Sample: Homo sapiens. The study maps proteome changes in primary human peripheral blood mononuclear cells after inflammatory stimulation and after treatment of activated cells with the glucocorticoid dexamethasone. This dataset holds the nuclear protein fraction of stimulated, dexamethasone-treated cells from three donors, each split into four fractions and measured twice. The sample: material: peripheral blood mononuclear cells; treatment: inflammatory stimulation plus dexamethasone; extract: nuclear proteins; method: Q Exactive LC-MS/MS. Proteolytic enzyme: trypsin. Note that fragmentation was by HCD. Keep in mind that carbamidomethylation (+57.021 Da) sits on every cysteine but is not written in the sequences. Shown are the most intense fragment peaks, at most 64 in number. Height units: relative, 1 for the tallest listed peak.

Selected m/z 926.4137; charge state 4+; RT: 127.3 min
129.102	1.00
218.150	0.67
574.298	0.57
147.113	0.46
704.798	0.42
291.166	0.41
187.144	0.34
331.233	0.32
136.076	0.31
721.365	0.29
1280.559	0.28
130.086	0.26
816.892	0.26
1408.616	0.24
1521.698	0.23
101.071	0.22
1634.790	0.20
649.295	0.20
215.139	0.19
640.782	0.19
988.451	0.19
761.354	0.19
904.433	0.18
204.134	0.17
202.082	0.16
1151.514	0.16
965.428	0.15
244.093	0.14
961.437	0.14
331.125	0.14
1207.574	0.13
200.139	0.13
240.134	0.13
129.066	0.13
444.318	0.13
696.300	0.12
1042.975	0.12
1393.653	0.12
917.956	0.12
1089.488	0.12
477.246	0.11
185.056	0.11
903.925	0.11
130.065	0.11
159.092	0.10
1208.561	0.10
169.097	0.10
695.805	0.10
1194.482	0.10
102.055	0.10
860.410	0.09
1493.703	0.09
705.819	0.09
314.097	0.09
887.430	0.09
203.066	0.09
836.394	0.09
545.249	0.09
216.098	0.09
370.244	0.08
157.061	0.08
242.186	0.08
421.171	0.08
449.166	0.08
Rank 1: IKQCLEDSDAGASNEYDSSPAAWNKEDFPWSGK, 0.99
PTMs: only the fixed ones
Formula: C160H232N42O58S
Theoretical neutral mass: 3701.6216 Da
Organism: Homo sapiens
Neutral mass: 3701.626 Da
Annotated peaks: 101.071 immonium Q, 102.055 immonium E, 129.102 y1-H2O, 130.086 y1-NH3, 136.076 immonium Y, 147.113 y1, 159.092 immonium W, 204.134 y2, 216.098 int GAS, 240.134 int PAA, 242.186 b2, 244.093 int DAG, 291.166 y3, 331.125 int SNE, 370.244 b3, 477.246 y4, 545.249 b9++, 574.298 y5, 721.365 y6, 816.892 y14++, 836.394 y7, 860.410 y15++, 887.430 b7, 903.925 y16++, 904.433 y16++ M+1, 961.437 y17++, 965.428 y8, 1042.975 y18++, 1089.488 b9, 1207.574 y10, 1393.653 y11, 1408.616 y26++